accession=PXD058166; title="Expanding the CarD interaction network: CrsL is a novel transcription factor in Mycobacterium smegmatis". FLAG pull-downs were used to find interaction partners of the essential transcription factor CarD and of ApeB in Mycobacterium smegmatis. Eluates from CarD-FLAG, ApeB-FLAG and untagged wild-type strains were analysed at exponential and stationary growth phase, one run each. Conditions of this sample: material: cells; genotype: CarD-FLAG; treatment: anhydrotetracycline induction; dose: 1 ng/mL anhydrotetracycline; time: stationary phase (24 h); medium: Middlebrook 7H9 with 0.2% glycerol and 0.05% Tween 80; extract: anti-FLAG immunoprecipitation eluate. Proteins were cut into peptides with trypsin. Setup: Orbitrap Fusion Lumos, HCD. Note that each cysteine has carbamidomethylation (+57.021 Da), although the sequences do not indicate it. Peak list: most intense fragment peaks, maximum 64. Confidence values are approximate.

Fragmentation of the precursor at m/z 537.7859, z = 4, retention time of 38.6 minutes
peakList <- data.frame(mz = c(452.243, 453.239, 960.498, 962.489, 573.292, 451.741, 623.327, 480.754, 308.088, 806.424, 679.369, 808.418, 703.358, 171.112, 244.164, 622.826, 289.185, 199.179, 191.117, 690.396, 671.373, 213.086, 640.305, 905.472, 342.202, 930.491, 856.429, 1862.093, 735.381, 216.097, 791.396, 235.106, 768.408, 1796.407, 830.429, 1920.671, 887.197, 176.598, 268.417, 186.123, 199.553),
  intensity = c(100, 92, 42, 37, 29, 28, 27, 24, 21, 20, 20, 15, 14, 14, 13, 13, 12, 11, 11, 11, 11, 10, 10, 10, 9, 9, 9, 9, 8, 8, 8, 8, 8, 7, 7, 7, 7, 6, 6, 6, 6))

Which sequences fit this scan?
1) LLDFSSQLVNTNIGHQHPK | near certain

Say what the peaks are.
191.12 is y3 2+, 199.18 is a2, 244.16 is y2, 342.20 is b3, 573.29 is y10 2+, 622.83 is y11 2+, 679.37 is y12 2+, 703.36 is y6, 791.40 is b7, 830.43 is y15 2+, 930.49 is y8